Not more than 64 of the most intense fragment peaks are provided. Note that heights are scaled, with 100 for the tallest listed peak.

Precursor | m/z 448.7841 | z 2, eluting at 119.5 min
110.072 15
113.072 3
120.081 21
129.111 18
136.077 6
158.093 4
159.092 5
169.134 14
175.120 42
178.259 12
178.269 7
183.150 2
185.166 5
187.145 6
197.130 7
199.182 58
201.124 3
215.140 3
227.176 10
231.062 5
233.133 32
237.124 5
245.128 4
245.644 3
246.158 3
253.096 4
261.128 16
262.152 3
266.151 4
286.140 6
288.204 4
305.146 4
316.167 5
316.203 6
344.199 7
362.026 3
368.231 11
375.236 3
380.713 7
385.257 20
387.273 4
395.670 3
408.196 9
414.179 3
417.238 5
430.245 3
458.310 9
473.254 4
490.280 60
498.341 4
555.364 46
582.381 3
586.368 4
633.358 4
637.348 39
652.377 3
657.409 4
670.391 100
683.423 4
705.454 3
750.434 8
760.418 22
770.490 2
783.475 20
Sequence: LLDGLPLR 0.99
PTMs: none | Chemical formula: C41H73N11O11 | Calculated mass: 895.5491 Da | Share of listed intensity explained: 43% | Bond coverage: 7 of 7 | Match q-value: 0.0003
Explained peaks: 158.093 y(1)-NH3, 175.120 y(1), 199.182 a(2), 227.176 b(2), 286.140 LDG internal, 288.204 y(2), 368.231 y(3)-NH3, 385.257 y(3), 498.341 y(4), 555.364 y(5), 652.377 y(6)-H2O, 670.391 y(6), 783.475 y(7)
Apparently also in the isolation window: M[Oxidation]LFPFAR, charge 2, m/z 449.24; its peaks: 246.158 y(2), 261.128 b(2), 408.196 b(3), 490.280 y(4), 637.348 y(5), 750.434 y(6)

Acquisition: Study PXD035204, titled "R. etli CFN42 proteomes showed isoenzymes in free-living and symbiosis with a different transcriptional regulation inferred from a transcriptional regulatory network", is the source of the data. Source organism: Rhizobium etli CFN 42. Conditions of this sample: strain: CFN42; material: bacteroids from root nodules; setting: symbiosis with Phaseolus vulgaris; time: 18 days post-inoculation. Peptides were generated by digestion with trypsin. The instrument was LTQ, and the fragmentation method was HCD.